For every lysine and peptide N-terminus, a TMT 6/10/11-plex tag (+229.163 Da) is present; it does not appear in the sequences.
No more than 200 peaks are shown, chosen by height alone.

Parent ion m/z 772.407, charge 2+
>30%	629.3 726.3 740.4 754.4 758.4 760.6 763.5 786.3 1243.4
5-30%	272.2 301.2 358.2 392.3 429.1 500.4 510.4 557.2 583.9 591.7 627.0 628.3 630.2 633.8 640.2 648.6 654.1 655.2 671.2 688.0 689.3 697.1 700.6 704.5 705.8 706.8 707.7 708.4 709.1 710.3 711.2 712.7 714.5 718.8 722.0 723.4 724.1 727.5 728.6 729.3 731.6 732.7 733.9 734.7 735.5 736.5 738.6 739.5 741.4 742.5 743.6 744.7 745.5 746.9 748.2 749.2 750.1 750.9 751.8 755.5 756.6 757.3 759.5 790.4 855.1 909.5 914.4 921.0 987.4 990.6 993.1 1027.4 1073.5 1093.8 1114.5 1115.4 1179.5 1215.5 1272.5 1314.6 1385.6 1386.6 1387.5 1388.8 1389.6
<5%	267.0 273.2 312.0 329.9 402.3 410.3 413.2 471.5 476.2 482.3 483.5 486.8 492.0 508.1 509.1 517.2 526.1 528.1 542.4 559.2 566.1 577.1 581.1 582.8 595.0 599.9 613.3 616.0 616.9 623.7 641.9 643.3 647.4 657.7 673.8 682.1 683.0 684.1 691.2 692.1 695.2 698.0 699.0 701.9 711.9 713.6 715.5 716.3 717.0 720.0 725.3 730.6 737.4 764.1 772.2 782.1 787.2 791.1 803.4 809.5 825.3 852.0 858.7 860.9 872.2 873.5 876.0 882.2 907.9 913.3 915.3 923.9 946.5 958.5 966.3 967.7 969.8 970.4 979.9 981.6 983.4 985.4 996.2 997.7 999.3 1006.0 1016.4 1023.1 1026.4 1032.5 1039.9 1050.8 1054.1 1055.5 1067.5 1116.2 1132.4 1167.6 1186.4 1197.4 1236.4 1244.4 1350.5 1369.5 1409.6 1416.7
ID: AGAQNDQLSTGPR (confidence 0.99)
Chemical formula: C60[13C]4H107N20[15N]O23; Share of listed intensity explained: 20%; Cleavages seen: 11 of 12; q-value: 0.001; From protein: Homeobox protein Nkx-3.1 (NKX3-1, Q99801); Organism: Homo sapiens; Neutral mass: 1542.799 Da; Order not shown by the fragments: P12-R13
Annotated peaks:
272.2 → y2
301.2 → b1
358.2 → b2
429.1 → b3
517.2 → y5
557.2 → b4
671.2 → b5
758.4 → y7
759.5 → y7 M+1
763.5 → precursor-H2O 2+
786.3 → b6
787.2 → b6 M+1
914.4 → b7
915.3 → b7 M+1
987.4 → y9
1027.4 → b8
1114.5 → b9
1215.5 → b10
1243.4 → y12
1244.4 → y12 M+1
1272.5 → b11

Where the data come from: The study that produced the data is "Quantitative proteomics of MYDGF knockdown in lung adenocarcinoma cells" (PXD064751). Species sampled: Homo sapiens. Enzyme: trypsin. Fragmentation by CID; spectra measured on Orbitrap Fusion Lumos. Fragment tolerance: 0.5 m/z.